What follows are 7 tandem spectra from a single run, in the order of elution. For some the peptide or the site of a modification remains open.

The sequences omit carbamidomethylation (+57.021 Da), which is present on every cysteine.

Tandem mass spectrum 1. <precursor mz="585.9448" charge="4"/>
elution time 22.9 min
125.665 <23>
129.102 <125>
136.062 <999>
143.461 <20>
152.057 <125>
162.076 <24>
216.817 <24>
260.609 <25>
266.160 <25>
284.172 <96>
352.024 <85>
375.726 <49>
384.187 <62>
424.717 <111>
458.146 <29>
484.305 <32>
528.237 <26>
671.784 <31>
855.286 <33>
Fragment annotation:
* 129.102 = y1-18
* 266.160 = y2-18
* 284.172 = y2
* 384.187 = y6-18(2+)
* 528.237 = y4
* 671.784 = y11-98(2+)
ID: KDDS[Phospho]HS[Phospho]AEDS[Phospho]EDEKEDHK
Assignment confidence: toss-up, 45%
Other contenders: none found

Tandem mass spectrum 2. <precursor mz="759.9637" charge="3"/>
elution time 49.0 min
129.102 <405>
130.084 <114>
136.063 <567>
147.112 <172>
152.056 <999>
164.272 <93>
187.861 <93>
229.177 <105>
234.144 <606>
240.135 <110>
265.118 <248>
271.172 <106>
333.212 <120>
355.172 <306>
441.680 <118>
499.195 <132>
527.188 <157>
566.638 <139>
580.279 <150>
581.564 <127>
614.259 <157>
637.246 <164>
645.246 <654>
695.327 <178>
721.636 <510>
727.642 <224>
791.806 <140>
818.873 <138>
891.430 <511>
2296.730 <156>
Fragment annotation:
* 129.102 = y1-18
* 130.084 = y1-17
* 147.112 = y1
* 234.144 = y2
* 265.118 = a2
* 333.212 = y3
* 527.188 = b4-18
* 580.279 = y5
* 695.327 = y13-98(2+)
* 791.806 = b13(2+)
* 891.430 = y8
ID: EYDHMNGSRES[Phospho]PVDCSVSK as its M+1 isotope
Assignment confidence: likely, 70%
Other contenders: EYDHMNGS[Phospho]RESPVDCSVSK as its M+1 isotope - long shot, 20%
Source protein: Friend leukemia integration 1 transcription factor (FLI1, Q01543)

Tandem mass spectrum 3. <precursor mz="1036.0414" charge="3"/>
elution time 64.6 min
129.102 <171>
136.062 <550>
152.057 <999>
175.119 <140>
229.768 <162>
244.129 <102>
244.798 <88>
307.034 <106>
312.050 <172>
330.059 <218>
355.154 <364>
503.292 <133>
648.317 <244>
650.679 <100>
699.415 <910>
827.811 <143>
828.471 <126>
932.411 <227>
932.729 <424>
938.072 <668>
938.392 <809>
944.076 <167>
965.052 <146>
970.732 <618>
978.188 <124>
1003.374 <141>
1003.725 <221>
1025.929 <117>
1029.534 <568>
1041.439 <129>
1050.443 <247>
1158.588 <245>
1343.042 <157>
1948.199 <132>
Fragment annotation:
* 175.119 = y1
* 244.129 = b2
* 503.292 = y4
* 648.317 = y11(2+)
* 699.415 = y6
* 828.471 = y7
* 1003.374 = parent-98(3+)
* 1029.534 = y9
* 1158.588 = y10
ID: KDEETEES[Phospho]EY[Phospho]DS[Phospho]EHENSEPVTNIR
Assignment confidence: long shot, 30%
Other contenders: KDEET[Phospho]EES[Phospho]EY[Phospho]DSEHENSEPVTNIR - long shot, 20%; KDEET[Phospho]EES[Phospho]EYDS[Phospho]EHENSEPVTNIR - long shot, 15%; KDEET[Phospho]EESEY[Phospho]DS[Phospho]EHENSEPVTNIR - long shot, 15%
Source protein: Pericentriolar material 1 protein (PCM1, Q15154)

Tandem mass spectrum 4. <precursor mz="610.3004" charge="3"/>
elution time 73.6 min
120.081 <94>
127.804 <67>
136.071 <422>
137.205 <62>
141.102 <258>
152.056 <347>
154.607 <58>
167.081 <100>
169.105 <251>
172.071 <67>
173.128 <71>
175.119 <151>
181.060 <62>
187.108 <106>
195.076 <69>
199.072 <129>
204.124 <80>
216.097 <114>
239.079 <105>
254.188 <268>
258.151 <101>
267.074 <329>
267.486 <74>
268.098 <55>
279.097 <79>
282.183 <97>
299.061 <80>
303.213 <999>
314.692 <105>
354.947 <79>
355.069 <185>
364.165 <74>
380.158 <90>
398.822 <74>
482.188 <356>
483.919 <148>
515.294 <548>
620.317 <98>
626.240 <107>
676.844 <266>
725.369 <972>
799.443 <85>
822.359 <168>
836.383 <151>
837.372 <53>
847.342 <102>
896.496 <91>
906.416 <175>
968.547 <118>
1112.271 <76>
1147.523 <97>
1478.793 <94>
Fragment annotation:
* 175.119 = y1
* 239.079 = a2
* 258.151 = y4(2+)
* 267.074 = b2
* 282.183 = b3-98
* 303.213 = y2
* 314.692 = y5(2+)
* 380.158 = b3
* 482.188 = internal-PPDGN[Deamidated]
* 483.919 = y14(3+)
* 515.294 = y4
* 676.844 = y13(2+)
* 725.369 = y14(2+)
* 968.547 = y9
ID: S[Phospho]VLPPDGN[Deamidated]GSPVLPDKR
Assignment confidence: very likely, 90%
Other contenders: none found
Modifications: phosphorylation on S1 and deamidation on N8
Monoisotopic mass: 1827.8768 Da
Source protein: ADP-ribosylation factor-like protein 6-interacting protein 6 (ARL6IP6, Q8N6S5)

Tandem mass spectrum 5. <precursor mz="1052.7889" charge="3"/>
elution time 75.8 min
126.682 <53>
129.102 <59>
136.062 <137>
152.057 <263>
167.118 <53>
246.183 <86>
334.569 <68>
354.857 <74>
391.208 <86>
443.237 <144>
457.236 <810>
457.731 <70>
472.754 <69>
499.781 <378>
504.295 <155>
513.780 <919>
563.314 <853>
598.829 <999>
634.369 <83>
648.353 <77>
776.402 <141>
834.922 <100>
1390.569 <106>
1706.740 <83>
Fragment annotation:
* 129.102 = y1-18
* 246.183 = y2
* 391.208 = b4
* 457.236 = b9(2+)
* 504.295 = b5
* 513.780 = b10(2+)
* 563.314 = b11(2+)
* 598.829 = b12(2+)
* 648.353 = b7
* 776.402 = b8
* 834.922 = b16(2+)
* 1390.569 = y12-98
ID: GPVHISGQHLVAVEEDAES[Phospho]EDEEEEDVK
Assignment confidence: very likely, 90%
Other contenders: none found
Modifications: phosphorylation on S19
Monoisotopic mass: 3155.3456 Da
Source protein: Nucleophosmin (NPM1, P06748)

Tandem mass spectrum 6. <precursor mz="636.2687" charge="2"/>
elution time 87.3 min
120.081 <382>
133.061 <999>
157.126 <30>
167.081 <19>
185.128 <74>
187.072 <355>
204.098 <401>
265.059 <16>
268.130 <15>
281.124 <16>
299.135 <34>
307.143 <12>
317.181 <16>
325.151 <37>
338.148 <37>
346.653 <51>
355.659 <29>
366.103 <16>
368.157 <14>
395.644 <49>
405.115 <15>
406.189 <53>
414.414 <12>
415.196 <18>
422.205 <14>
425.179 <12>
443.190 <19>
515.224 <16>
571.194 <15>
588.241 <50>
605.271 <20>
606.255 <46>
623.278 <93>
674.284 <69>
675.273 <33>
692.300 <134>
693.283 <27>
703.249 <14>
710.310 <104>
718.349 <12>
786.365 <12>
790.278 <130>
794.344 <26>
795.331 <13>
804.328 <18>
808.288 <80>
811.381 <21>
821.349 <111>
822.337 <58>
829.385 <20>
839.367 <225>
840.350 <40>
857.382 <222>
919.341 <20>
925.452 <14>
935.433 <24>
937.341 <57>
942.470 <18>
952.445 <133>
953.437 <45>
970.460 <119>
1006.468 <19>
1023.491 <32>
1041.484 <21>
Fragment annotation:
* 120.081 = immonium F
* 133.061 = y1
* 167.081 = b2-98
* 185.128 = internal-LA
* 187.072 = y2-17
* 204.098 = y2
* 265.059 = b2
* 268.130 = b3-98
* 281.124 = internal-PSN-18
* 299.135 = internal-PSN
* 317.181 = y3
* 325.151 = b4-98
* 366.103 = b3
* 405.115 = b4-18
* 422.205 = b5-98
* 623.278 = b7-98
* 703.249 = b7-18
* 710.310 = b8-98
* 790.278 = b8-18
* 808.288 = b8
* 857.382 = b9-98
* 937.341 = b9-18
* 970.460 = b10-98
ID: S[Phospho]PTGPSNSFLAN
Assignment confidence: near certain, 98%
Other contenders: none found
Modifications: phosphorylation on S1
Monoisotopic mass: 1270.5231 Da
Source protein: Splicing factor 45 (RBM17, Q96I25)

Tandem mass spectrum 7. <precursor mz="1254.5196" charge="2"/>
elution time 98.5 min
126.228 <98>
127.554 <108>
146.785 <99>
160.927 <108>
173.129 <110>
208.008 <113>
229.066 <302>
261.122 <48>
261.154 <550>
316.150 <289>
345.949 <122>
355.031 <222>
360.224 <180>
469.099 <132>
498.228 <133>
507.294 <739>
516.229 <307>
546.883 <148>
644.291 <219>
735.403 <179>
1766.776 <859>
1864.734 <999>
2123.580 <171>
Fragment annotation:
* 173.129 = a2
* 261.154 = y2
* 316.150 = b3
* 360.224 = y3
* 498.228 = b5-18
* 507.294 = y4
* 516.229 = b5
* 644.291 = b6
* 735.403 = y6
* 1766.776 = y15-98
* 1864.734 = y15
ID: SLDAEQPDYDLDS[Phospho]EDEVFVNK
Assignment confidence: very likely, 90%
Other contenders: none found
Modifications: phosphorylation on S13
Monoisotopic mass: 2507.0265 Da
Source protein: Enhancer of polycomb homolog 1 (EPC1, Q9H2F5)

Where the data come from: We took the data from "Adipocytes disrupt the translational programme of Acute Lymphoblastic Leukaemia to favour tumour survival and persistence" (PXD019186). The sample is from Homo sapiens. The study asks how bone marrow adipocytes change the signalling of acute lymphoblastic leukaemia cells. Nalm-6 cells were co-cultured with 3T3-L1 adipocytes or pre-adipocytes for 24 or 72 h, then profiled by label-free phosphoproteomics. There were two biological replicates per condition, each injected twice. Sample details: strain: Nalm-6; material: leukaemia cells isolated from co-culture; health: acute lymphoblastic leukaemia; medium: RPMI 1640 with 10% FBS; extract: phosphopeptides (TiO2 enrichment). Digestion: trypsin. The experiment used Q Exactive as its mass spectrometer.